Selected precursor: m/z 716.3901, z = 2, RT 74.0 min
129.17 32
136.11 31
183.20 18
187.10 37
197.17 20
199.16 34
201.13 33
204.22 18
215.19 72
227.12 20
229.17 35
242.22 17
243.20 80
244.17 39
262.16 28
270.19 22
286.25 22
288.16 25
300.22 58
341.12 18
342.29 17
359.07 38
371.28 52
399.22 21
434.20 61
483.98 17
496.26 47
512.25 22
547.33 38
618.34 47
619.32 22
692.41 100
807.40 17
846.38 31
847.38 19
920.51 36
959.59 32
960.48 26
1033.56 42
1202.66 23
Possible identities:
* LEGVILDPVYEGK | near certain
Elemental formula: C66H106N14O21; Error: -0.0 ppm; Intensity explained: 49%; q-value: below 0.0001; Source protein: 1-aminocyclopropane-1-carboxylate deaminase (MSMEG_6740, A0R710); Protein positions: 284-296; Residues the ladder does not order: L1-E2, P8-V9, Y10-E11, G12-K13
Explained peaks:
129.17 32 y1-H2O+
136.11 31 imm. Y
183.20 18 unknown
187.10 37 y2-NH3+
197.17 20 unknown
199.16 34 unknown
201.13 33 unknown
204.22 18 y2+
215.19 72 a2+
227.12 20 unknown
229.17 35 unknown
242.22 17 unknown
243.20 80 b2+
244.17 39 unknown
262.16 28 unknown
270.19 22 unknown
286.25 22 unknown
288.16 25 unknown
300.22 58 b3+
341.12 18 unknown
342.29 17 unknown
359.07 38 unknown
371.28 52 a4+
399.22 21 b4+
434.20 61 unknown
483.98 17 unknown
496.26 47 y4+
512.25 22 b5+
547.33 38 unknown
618.34 47 unknown
619.32 22 unknown
692.41 100 y6+
807.40 17 y7+
846.38 31 unknown
847.38 19 unknown
920.51 36 y8+
959.59 32 unknown
960.48 26 unknown
1033.56 42 y9+
1202.66 23 unknown

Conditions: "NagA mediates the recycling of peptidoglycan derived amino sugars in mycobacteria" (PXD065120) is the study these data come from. Taxon: Mycolicibacterium smegmatis. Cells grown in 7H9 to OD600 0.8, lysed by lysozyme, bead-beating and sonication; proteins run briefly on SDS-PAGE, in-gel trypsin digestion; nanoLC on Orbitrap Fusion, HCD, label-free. Recorded for this sample: material: whole cells; medium: Middlebrook 7H9; time: mid-exponential phase (OD600 0.8); genotype: wild type. Protease for the digest: trypsin. What were the spectra measured on? Orbitrap Fusion. Fragment m/z values are accurate only to about 0.5.